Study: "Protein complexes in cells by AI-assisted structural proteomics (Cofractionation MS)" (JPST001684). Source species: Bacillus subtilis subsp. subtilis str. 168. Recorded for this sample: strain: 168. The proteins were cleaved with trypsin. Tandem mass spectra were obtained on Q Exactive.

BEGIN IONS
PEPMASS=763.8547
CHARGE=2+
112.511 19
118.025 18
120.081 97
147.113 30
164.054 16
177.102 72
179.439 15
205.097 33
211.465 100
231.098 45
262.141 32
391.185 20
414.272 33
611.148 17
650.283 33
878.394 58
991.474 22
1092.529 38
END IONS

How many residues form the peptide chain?
Residues: 14.

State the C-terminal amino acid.
K, lysine.

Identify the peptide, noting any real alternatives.
GFTETLLDGAMEDK
Match probability: 0.99

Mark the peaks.
immonium F 120.081; a2 177.102; y8 878.394; internal TE 231.098; y10 1092.529; b2 205.097; y6 650.283; y2 262.141; y1 147.113; y9 991.474; y3 391.185